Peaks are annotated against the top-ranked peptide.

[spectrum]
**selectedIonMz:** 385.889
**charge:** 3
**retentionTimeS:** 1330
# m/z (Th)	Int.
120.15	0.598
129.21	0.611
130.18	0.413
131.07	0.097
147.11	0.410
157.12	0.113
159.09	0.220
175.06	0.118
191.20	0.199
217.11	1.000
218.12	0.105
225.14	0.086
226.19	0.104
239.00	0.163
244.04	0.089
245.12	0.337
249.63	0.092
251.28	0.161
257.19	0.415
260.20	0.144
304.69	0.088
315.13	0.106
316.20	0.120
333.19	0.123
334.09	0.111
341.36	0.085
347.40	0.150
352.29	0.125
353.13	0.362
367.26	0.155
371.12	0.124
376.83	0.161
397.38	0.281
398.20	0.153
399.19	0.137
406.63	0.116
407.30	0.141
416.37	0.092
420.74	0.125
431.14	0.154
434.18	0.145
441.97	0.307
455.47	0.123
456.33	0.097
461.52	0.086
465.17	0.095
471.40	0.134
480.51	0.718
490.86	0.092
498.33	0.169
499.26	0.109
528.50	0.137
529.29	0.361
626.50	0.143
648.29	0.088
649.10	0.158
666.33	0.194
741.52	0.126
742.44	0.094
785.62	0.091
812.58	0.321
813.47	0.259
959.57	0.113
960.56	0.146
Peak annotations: Imm-F = 120.15 | y1-H2O = 129.21 | y1 = 147.11 | y2 = 260.20 | a3 = 316.20 | y9³⁺ = 353.13 | y3 = 397.38 | y8²⁺ = 480.51 | y4 = 498.33 | y9²⁺ = 529.29 | y5 = 626.50 | y6 = 741.52 | y7 = 812.58 | y8 = 959.57
Likeliest peptide: VPFADKTHIK [99%]
Modified residues: none | Monoisotopic mass: 1154.6448 Da | Share of listed intensity explained: 35% | Bond coverage: 9 of 9 | Measured neutral mass: 1154.645 Da | Order not fixed by the main ion series: none

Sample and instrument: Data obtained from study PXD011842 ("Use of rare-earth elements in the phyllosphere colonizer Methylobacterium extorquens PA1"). The analysed material came from Methylorubrum extorquens PA1. Conditions of this sample: strain: PA1; material: bacterial cells; setting: in planta (Arabidopsis thaliana phyllosphere). Protease for the digest: trypsin. Fragmentation: HCD; instrument: Orbitrap Fusion. Low-resolution MS/MS; allow 0.5 m/z on fragment masses.